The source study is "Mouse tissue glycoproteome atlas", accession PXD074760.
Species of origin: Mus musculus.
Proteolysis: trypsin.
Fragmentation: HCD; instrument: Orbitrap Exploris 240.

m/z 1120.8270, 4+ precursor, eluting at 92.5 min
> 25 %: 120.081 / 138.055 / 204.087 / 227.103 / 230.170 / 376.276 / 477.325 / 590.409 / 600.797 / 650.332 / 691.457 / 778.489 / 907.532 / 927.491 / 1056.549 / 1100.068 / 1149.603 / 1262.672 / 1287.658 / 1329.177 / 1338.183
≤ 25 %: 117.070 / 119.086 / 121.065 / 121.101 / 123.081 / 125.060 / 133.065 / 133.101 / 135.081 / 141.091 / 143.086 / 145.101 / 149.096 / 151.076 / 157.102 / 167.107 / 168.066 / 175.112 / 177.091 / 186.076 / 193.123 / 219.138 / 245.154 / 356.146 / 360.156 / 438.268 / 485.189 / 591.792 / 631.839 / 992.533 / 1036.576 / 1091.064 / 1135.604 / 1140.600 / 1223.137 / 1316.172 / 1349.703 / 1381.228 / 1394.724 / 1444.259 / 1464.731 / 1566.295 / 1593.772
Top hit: (+229.16)-AHFNLDESGVLSLDRVESVFETLVEDSPEEESTLTK(+229.16) - 0.99
PTMs: a TMT 6/10/11-plex tag on the N-terminus and a TMT 6/10/11-plex tag on K36
Chemical formula: C190[13C]8H313N45[15N]2O70
Matched intensity: 64%
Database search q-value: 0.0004
Protein match: Hypoxia up-regulated protein 1 (Hyou1, Q9JKR6)
Location: 541-576
Species: Mus musculus
Residues whose order the peaks leave open: A1-H2, F3-D6, E7-G9, L11-S18, P28-E29
Peak labels: 120.081 [Imm-F] | 227.103 [PE internal] | 230.170 [whole tag] | 356.146 [PEE internal] | 376.276 [y1] | 438.268 [b2] | 477.325 [y2] | 485.189 [PEEE internal] | 590.409 [y3] | 591.792 [b9-H2O²⁺] | 600.797 [b9²⁺] | 631.839 [y9²⁺] | 650.332 [b10²⁺] | 691.457 [y4] | 778.489 [y5] | 907.532 [y6] | 927.491 [b6] | 1036.576 [y7] | 1091.064 [b18-H2O²⁺] | 1100.068 [b18²⁺] | 1140.600 [b19-H2O²⁺] | 1149.603 [b19²⁺] | 1223.137 [b20²⁺] | 1262.672 [y9] | 1287.658 [b21²⁺] | 1329.177 [b22-H2O²⁺] | 1338.183 [b22²⁺] | 1349.703 [y10] | 1394.724 [b23²⁺] | 1444.259 [b24²⁺] | 1464.731 [y11] | 1566.295 [b26²⁺] | 1593.772 [y12]